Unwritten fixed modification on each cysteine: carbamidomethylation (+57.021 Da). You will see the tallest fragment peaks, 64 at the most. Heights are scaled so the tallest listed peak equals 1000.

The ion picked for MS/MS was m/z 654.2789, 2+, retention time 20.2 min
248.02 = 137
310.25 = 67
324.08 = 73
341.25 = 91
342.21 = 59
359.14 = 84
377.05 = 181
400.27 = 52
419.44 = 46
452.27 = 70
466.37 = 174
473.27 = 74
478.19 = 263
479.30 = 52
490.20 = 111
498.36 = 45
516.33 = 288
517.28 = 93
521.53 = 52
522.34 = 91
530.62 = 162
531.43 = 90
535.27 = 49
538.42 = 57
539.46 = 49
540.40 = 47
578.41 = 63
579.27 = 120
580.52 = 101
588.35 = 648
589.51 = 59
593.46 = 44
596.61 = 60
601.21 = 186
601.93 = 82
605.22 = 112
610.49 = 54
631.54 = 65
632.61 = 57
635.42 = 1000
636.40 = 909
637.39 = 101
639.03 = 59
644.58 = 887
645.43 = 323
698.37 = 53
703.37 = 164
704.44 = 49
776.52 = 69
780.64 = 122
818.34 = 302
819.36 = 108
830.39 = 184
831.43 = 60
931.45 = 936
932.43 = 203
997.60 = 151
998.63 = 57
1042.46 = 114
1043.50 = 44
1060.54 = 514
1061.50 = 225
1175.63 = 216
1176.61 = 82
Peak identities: 248.02 (y2); 377.05 (y3); 490.20 (y4); 605.22 (y5); 830.39 (y7); 1042.46 (y9); 478.19 (b5); 703.37 (b7); 818.34 (b8); 931.45 (b9); 466.37 (b9^2+); 1060.54 (b10); 1175.63 (b11); 588.35 (b11^2+); 359.14 (y3-H2O); 473.27 (y4-NH3); 479.30 (b5 13C); 704.44 (b7 13C); 819.36 (b8 13C); 831.43 (y7 13C); 932.43 (b9 13C); 1061.50 (b10 13C); 1176.61 (b11 13C)
Candidates:
#1 AGHPDPQDIEDN, very strong, 99%
Modified residues: none
Elemental formula: C53H78N16O23
Calculated monoisotopic mass: 1306.5426 Da
Precursor mass error: +0.5 ppm
Backbone bonds with an ion: 7 of 11
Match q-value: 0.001
Protein: Uncharacterized protein YbyB (ybyB, O31441)
Taxon: Bacillus subtilis
Specificity: one end was not made by the enzyme
Residues whose order the peaks leave open: A1-H3, P4-D5, P6-Q7

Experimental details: Organism(s): Bacillus subtilis subsp. subtilis str. 168. Sample conditions: strain: 168 trp+; material: cells (intracellular proteins); extract: Lys-C digest; method: LTQ Orbitrap Elite, CID. Fragmentation type: CID. Fragment masses are of low resolution, good to about 0.5 m/z.